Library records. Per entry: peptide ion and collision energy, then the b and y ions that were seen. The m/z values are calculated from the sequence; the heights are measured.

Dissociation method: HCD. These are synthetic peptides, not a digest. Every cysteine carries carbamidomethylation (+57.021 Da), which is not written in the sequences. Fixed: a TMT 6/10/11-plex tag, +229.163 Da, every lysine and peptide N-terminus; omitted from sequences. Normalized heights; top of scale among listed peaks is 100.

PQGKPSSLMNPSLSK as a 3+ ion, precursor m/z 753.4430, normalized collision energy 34
```text
m/z 376.276 I 24 [y1]
m/z 380.742 I 9 [y5++]
m/z 435.284 I 22 [b4++]
m/z 437.763 I 2 [y6++]
m/z 455.282 I 6 [b2]
m/z 463.308 I 29 [y2]
m/z 512.303 I 2 [b3]
m/z 527.326 I 7 [b6++]
m/z 570.843 I 24 [b7++]
m/z 576.392 I 15 [y3]
m/z 627.385 I 43 [b8++]
m/z 663.424 I 15 [y4]
m/z 692.905 I 40 [b9++]
m/z 749.926 I 100 [b10++]
m/z 760.477 I 64 [y5]
m/z 798.453 I 3 [b11++]
m/z 841.969 I 10 [b12++]
m/z 869.561 I 6 [b4]
m/z 874.520 I 18 [y6]
m/z 898.511 I 6 [b13++]
m/z 902.524 I 4 [y13++]
m/z 942.027 I 3 [b14++]
m/z 966.553 I 2 [y14++]
m/z 1005.560 I 9 [y7]
m/z 1118.644 I 2 [y8]
m/z 1253.762 I 2 [b8]
m/z 1384.802 I 2 [b9]
m/z 1389.761 I 6 [y11]
m/z 1498.845 I 2 [b10]
```

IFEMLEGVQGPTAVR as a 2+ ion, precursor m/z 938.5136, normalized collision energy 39
```text
m/z 175.119 I 51 [y1]
m/z 274.187 I 6 [y2]
m/z 343.254 I 100 [b1]
m/z 345.224 I 9 [y3]
m/z 490.323 I 37 [b2]
m/z 543.325 I 14 [y5]
m/z 600.346 I 24 [y6]
m/z 619.365 I 78 [b3]
m/z 728.405 I 14 [y7]
m/z 750.406 I 53 [b4]
m/z 827.473 I 4 [y8]
m/z 863.490 I 29 [b5]
m/z 884.495 I 61 [y9]
m/z 992.532 I 26 [b6]
m/z 1013.537 I 24 [y10]
m/z 1049.554 I 36 [b7]
m/z 1126.621 I 23 [y11]
m/z 1148.622 I 20 [b8]
m/z 1257.662 I 29 [y12]
m/z 1276.681 I 10 [b9]
m/z 1333.702 I 6 [b10]
m/z 1386.705 I 17 [y13]
m/z 1533.773 I 35 [y14]
m/z 1701.908 I 3 [b14]
```

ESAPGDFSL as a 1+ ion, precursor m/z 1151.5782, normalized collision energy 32
```text
m/z 219.134 I 2 [y2]
m/z 359.213 I 1 [b1]
m/z 446.245 I 85 [b2]
m/z 517.282 I 100 [b3]
m/z 614.335 I 7 [b4]
m/z 635.304 I 40 [y6]
m/z 671.356 I 8 [b5]
m/z 706.341 I 7 [y7]
m/z 786.383 I 94 [b6]
m/z 933.452 I 17 [b7]
m/z 1020.484 I 11 [b8]
```

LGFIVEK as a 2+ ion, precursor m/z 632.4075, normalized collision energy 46
```text
m/z 343.254 I 41 [b1]
m/z 376.276 I 48 [y1]
m/z 400.276 I 68 [b2]
m/z 461.284 I 1 [y6++]
m/z 505.318 I 37 [y2]
m/z 547.344 I 100 [b3]
m/z 604.387 I 32 [y3]
m/z 660.428 I 40 [b4]
m/z 717.471 I 12 [y4]
m/z 759.497 I 13 [b5]
m/z 864.539 I 3 [y5]
m/z 888.539 I 6 [b6]
m/z 921.561 I 10 [y6]
```

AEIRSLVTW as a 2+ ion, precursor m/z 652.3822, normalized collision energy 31
```text
m/z 205.097 I 50 [y1]
m/z 301.207 I 23 [b1]
m/z 306.145 I 86 [y2]
m/z 350.221 I 28 [b4++]
m/z 393.737 I 21 [b5++]
m/z 430.250 I 61 [b2]
m/z 450.279 I 21 [b6++]
m/z 499.813 I 69 [b7++]
m/z 543.334 I 15 [b3]
m/z 550.337 I 100 [b8++]
m/z 699.435 I 7 [b4]
m/z 761.430 I 11 [y6]
m/z 874.515 I 91 [y7]
m/z 899.551 I 14 [b6]
m/z 998.620 I 40 [b7]
m/z 1003.557 I 30 [y8]
m/z 1099.667 I 16 [b8]
```

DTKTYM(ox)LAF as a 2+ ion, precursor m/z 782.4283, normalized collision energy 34
```text
m/z 166.086 I 10 [y1]
m/z 237.123 I 9 [y2]
m/z 345.197 I 28 [b1]
m/z 350.207 I 1 [y3]
m/z 446.245 I 6 [b2]
m/z 452.779 I 24 [b4++]
m/z 534.310 I 100 [b5++]
m/z 607.828 I 84 [b6++]
m/z 664.370 I 44 [b7++]
m/z 699.889 I 30 [b8++]
m/z 803.503 I 4 [b3]
m/z 904.550 I 4 [b4]
m/z 1067.614 I 5 [b5]
m/z 1214.649 I 1 [b6]
```